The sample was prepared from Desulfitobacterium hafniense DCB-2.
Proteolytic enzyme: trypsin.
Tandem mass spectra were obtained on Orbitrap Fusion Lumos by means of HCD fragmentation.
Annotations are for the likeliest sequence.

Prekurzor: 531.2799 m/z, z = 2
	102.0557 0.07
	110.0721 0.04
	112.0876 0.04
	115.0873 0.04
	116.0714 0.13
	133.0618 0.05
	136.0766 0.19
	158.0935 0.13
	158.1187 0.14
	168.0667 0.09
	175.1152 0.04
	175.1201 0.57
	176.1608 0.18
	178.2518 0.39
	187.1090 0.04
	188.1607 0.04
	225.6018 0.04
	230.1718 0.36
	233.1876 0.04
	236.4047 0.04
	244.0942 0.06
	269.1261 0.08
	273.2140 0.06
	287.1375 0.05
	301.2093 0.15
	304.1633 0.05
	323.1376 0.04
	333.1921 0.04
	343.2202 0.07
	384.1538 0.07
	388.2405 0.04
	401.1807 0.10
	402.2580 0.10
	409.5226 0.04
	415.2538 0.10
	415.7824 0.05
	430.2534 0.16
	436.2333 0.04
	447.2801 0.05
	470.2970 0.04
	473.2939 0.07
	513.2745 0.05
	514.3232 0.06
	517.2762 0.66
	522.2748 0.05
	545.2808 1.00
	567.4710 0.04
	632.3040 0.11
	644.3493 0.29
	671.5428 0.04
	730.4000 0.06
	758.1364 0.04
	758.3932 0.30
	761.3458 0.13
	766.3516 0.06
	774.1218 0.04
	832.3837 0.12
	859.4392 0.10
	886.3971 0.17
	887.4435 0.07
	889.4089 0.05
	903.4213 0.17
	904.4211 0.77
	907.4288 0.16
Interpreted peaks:
m/z 175.1201: y(1) +R
m/z 304.1633: y(2) +E
m/z 517.2762: y(4) +VN
m/z 632.3040: y(5) +D
m/z 761.3458: y(6) +E
m/z 301.2093: b(1) +[+229.1629]-A
m/z 430.2534: b(2) +E
m/z 545.2808: b(3) +D
m/z 644.3493: b(4) +V
m/z 758.3932: b(5) +N
m/z 887.4435: b(6) +E
m/z 158.0935: y(1)-NH3
m/z 287.1375: y(2)-NH3
m/z 401.1807: y(3)-NH3
m/z 273.2140: a(1)
m/z 402.2580: a(2)
m/z 730.4000: a(5)
m/z 859.4392: a(6)
m/z 522.2748: precursor-H2O++
m/z 244.0942: internal-NE
m/z 102.0557: imm(E)
m/z 112.0876: imm(R-NH3)
m/z 230.1718: whole tag
Best match: [+229.1629]-AEDVNER
How sure: 0.99
Modified residues: a TMT 6/10/11-plex tag on the N-terminus
Molecular formula: C40[13C]4H73N12[15N]O17
Explained intensity: 54%
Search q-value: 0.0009
Peptide ends: one end was not made by the enzyme
Residues whose order the peaks leave open: none